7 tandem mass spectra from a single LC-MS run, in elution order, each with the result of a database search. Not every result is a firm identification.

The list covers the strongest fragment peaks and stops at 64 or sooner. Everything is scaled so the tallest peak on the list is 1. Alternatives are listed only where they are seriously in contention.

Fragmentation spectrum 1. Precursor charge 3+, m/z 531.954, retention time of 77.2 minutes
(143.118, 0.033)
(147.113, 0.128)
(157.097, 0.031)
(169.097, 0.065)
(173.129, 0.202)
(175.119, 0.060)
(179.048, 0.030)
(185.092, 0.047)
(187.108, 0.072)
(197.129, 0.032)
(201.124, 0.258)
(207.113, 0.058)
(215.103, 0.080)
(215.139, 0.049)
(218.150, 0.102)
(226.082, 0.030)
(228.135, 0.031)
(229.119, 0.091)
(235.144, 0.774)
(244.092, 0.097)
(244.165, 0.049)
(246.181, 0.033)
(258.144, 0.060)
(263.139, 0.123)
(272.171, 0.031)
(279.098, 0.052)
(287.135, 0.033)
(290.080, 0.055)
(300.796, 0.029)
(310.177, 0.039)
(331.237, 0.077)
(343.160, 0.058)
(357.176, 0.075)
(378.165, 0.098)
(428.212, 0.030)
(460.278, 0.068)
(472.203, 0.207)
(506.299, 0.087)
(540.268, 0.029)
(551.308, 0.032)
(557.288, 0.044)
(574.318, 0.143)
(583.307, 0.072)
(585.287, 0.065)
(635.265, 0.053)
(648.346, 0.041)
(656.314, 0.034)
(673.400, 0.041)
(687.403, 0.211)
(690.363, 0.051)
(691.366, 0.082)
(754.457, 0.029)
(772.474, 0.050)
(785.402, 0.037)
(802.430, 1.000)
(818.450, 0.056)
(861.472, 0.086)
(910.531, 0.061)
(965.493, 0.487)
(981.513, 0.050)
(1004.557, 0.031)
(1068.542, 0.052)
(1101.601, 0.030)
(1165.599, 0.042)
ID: VDLTPSYGLTM(ox)KPR
Confidence in the match: medium
Annotated peaks: 175.119 is y1; 272.171 is y2; 648.346 is y5; 818.450 is y7; 981.513 is y8; 1068.542 is y9; 1165.599 is y10; 583.307 is y10++; 690.363 is y12++; 215.103 is b2; 754.457 is y7-CH4SO; 1101.601 is y10-CH4SO; 551.308 is y10-CH4SO++; 310.177 is b3-H2O; 187.108 is a2

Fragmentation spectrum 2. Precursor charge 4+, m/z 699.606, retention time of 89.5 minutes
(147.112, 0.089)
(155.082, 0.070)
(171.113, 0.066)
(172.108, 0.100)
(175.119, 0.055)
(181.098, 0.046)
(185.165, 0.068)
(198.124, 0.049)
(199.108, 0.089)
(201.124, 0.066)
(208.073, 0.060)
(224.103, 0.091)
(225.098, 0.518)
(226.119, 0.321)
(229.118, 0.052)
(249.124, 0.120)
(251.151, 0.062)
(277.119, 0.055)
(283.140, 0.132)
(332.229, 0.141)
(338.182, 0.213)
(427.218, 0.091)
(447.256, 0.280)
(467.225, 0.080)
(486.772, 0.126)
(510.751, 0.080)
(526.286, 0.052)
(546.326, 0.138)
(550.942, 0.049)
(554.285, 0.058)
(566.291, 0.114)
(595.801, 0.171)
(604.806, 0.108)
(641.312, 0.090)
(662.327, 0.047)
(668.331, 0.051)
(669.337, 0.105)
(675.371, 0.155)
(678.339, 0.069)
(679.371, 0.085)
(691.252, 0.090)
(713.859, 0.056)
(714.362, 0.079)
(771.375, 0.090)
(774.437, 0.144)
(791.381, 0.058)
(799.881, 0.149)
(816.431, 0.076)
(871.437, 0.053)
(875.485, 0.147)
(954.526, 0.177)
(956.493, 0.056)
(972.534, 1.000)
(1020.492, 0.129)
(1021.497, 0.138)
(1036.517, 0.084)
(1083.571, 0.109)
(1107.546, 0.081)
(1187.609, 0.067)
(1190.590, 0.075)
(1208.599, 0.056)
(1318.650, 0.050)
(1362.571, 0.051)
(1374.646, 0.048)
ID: SHIEVIHGYATFADGPQPTVEVN(deam)GKK
Confidence in the match: low
Annotated peaks: 147.112 is y1; 332.229 is y3; 447.256 is y4; 546.326 is y5; 675.371 is y6; 774.437 is y7; 875.485 is y8; 972.534 is y9; 486.772 is y9++; 225.098 is b2; 338.182 is b3; 467.225 is b4; 566.291 is b5; 679.371 is b6; 816.431 is b7; 1036.517 is b9; 1107.546 is b10; 554.285 is b10++; 1208.599 is b11; 604.806 is b11++; 678.339 is b12++; 713.859 is b13++; 771.375 is b14++; 799.881 is b15++; 954.526 is y9-H2O; 1083.571 is y10-NH3; 871.437 is y17-H2O++; 1190.590 is b11-H2O; 595.801 is b11-H2O++; 669.337 is b12-H2O++; 155.082 is internal GP; 171.113 is internal PT-CO; 181.098 is internal PT-H2O; 198.124 is internal PQ-CO; 199.108 is internal PT; 201.124 is internal TV; 226.119 is internal PQ; 229.118 is internal EV; 249.124 is internal TF; 251.151 is internal HI; 283.140 is internal GPQ; 427.218 is internal PTVE; 526.286 is internal PTVEV; 641.312 is internal PTVEVN(deam); 714.362 is b13++ isotope

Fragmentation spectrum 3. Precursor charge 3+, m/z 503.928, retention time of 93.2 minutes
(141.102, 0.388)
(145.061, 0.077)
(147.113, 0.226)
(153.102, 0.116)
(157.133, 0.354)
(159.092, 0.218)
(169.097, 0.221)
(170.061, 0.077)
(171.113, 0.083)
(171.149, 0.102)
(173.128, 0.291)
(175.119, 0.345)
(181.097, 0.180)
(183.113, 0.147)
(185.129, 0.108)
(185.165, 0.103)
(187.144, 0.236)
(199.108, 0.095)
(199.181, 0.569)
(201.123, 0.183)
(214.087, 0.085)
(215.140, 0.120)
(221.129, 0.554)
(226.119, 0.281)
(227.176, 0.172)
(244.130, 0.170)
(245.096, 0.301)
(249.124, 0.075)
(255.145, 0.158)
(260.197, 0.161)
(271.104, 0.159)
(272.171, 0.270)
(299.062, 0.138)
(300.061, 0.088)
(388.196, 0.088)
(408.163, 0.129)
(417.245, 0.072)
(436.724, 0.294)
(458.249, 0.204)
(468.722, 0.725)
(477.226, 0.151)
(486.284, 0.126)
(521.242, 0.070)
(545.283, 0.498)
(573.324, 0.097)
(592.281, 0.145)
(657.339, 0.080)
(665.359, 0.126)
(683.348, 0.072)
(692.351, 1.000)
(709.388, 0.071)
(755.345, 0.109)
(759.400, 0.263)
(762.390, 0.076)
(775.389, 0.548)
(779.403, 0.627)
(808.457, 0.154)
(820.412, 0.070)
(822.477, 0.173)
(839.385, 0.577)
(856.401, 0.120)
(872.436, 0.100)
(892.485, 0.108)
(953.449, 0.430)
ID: GSVVTIPTYALHHD
Confidence in the match: fairly high
Backbone bonds with an ion: 9 of 13; Source protein: Cytochrome P450 3A2 (Cyp3a2, P05183); Taxon: Rattus norvegicus; Specificity: one end was not made by the enzyme
Annotated peaks: 271.104 is y2; 408.163 is y3; 521.242 is y4; 592.281 is y5; 755.345 is y6; 856.401 is y7; 953.449 is y8; 477.226 is y8++; 145.061 is b2; 244.130 is b3; 226.119 is b3-H2O

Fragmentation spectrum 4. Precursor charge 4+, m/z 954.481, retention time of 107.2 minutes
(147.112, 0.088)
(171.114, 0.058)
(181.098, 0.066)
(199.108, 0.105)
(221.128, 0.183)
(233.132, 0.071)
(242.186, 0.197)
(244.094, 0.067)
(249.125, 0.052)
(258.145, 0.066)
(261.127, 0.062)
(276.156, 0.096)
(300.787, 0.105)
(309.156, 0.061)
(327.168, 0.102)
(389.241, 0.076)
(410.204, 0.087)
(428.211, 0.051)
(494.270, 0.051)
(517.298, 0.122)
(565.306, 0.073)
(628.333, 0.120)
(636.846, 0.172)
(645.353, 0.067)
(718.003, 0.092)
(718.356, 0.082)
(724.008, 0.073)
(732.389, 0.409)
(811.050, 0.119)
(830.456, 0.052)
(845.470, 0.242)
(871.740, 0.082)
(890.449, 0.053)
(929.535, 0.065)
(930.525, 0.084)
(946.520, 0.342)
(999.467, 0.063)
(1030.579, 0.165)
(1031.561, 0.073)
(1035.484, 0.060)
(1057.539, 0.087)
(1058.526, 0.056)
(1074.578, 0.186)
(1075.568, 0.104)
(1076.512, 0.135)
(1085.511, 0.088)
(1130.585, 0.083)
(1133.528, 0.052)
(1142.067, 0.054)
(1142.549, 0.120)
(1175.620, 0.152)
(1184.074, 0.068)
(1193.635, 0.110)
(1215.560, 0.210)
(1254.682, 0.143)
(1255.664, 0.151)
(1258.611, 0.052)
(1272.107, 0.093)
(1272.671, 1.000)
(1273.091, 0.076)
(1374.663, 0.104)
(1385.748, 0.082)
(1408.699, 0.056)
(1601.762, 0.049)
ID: VISH(cam)AISEHVEDAGVHSGDATLM(ox)LPTQTISQGAIEK
Confidence in the match: low
Alternatives: (cam)-VISHAISEHVEDAGVHSGDATLM(ox)LPTQTISQGAIEK (very low)
Annotated peaks, taking the likeliest candidate: 147.112 is y1; 276.156 is y2; 389.241 is y3; 517.298 is y5; 645.353 is y6; 732.389 is y7; 845.470 is y8; 946.520 is y9; 1074.578 is y10; 1175.620 is y11; 1272.671 is y12; 636.846 is y12++; 1385.748 is y13; 494.270 is b4; 565.306 is b5; 1130.585 is b10; 1374.663 is b12; 999.467 is b19++; 1085.511 is b21++; 724.008 is b21+++; 1142.067 is b22++; 1215.560 is b23++; 1272.107 is b24++; 258.145 is y2-H2O; 628.333 is y6-NH3; 1254.682 is y12-H2O; 1255.664 is y12-NH3; 1076.512 is b21-H2O++; 171.114 is internal PT-CO; 181.098 is internal PT-H2O; 199.108 is internal PT; 233.132 is internal LM(ox)-CO; 244.094 is internal DAG; 261.127 is internal LM(ox); 309.156 is internal PTQ-H2O; 327.168 is internal PTQ; 428.211 is internal PTQT

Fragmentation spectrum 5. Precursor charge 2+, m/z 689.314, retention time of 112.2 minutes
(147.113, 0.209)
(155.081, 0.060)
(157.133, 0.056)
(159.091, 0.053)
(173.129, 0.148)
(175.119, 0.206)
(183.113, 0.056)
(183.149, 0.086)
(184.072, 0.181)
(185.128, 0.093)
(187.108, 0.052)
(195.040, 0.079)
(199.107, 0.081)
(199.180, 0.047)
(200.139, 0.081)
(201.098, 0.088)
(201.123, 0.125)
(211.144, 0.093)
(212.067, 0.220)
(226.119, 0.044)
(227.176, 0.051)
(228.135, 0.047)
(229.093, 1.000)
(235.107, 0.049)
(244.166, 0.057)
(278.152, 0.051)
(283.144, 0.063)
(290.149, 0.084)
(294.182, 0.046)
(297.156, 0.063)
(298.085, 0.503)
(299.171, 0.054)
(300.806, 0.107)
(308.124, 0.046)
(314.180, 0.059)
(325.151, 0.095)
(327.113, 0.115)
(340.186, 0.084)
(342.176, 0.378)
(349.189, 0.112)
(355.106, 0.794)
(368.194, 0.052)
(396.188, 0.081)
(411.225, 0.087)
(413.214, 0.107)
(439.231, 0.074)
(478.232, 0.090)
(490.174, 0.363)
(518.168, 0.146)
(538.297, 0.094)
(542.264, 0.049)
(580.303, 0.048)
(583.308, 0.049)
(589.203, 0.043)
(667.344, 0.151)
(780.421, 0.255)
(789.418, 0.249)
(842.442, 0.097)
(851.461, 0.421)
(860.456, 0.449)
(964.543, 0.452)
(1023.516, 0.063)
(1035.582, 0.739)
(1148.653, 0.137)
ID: C(pyrocam)GPGYATPLEAMK
Confidence in the match: medium
Annotated peaks: 147.113 is y1; 278.152 is y2; 349.189 is y3; 478.232 is y4; 789.418 is y7; 860.456 is y8; 1023.516 is y9; 298.085 is b3; 355.106 is b4; 518.168 is b5; 589.203 is b6; 842.442 is y8-H2O; 327.113 is a4; 490.174 is a5; 340.186 is internal PLE; 411.225 is internal PLEA; 542.264 is internal PLEAM

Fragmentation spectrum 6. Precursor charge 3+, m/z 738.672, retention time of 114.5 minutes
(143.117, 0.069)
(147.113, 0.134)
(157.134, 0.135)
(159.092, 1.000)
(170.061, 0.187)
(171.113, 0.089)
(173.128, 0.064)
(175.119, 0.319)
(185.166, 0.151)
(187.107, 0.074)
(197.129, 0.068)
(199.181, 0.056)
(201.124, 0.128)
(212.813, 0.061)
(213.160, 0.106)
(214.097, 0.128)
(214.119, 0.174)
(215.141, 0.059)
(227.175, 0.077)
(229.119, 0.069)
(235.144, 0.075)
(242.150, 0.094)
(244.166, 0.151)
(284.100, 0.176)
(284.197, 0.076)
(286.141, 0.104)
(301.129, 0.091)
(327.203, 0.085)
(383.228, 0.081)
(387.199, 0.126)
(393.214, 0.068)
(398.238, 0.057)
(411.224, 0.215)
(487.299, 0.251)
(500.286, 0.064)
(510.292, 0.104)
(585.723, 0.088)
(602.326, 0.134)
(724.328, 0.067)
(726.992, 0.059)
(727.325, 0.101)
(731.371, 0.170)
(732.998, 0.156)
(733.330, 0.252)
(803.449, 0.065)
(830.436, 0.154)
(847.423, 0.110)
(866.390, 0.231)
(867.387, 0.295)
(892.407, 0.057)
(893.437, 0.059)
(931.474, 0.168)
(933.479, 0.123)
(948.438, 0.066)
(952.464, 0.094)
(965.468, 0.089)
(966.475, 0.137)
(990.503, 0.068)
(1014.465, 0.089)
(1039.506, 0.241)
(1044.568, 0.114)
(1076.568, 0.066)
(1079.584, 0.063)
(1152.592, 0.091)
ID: WNTDNTLGTEITVEDQLAR and a calcium ion in place of two protons (+37.947 Da), position not fixed by the fragments
Confidence in the match: fairly high
Source protein: Non-selective voltage-gated ion channel VDAC1 (Vdac1, Q9Z2L0); Taxon: Rattus norvegicus
Annotated peaks: 175.119 is y1; 487.299 is y4; 602.326 is y5; 731.371 is y6; 830.436 is y7; 1044.568 is y9; 1014.465 is y18++; 301.129 is b2; 948.438 is y17-H2O++; 284.100 is b2-NH3; 732.998 is p-NH3+++; 159.092 is W immonium; 733.330 is p-NH3+++ isotope

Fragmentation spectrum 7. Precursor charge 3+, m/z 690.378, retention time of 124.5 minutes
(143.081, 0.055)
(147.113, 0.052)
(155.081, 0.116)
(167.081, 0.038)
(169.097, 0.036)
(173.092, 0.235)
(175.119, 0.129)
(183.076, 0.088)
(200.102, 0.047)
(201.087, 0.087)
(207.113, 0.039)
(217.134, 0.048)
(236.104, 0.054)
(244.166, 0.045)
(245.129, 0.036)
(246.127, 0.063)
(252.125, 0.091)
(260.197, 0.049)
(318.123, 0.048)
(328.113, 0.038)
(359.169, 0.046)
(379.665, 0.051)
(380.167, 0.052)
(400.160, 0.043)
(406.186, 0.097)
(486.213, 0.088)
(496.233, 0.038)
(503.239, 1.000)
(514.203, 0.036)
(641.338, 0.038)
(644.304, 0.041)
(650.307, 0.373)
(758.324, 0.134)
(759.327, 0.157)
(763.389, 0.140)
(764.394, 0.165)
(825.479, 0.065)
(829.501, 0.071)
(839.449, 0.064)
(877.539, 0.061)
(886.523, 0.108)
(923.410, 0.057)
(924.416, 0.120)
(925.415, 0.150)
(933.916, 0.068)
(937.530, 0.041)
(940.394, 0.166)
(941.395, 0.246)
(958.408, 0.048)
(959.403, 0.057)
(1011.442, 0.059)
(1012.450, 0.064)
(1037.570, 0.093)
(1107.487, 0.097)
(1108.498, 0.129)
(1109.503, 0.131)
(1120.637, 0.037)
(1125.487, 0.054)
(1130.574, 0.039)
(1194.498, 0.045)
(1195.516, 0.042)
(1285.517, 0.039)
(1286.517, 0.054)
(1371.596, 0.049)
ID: LVHQYIALGSFSEYTVLK with an M+1 precursor
Confidence in the match: low
Annotated peaks: 147.113 is y1; 260.197 is y2; 839.449 is y7; 1130.574 is y10; 641.338 is b5

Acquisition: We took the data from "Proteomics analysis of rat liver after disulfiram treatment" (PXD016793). In terms of species, the sample is from Rattus norvegicus. Conditions of this sample: strain: Sprague-Dawley; material: liver; treatment: disulfiram; dose: 100 mg/kg body weight; medium: standard diet; time: 12 weeks. The digesting enzyme was trypsin. Data were collected with HCD fragmentation on Q Exactive.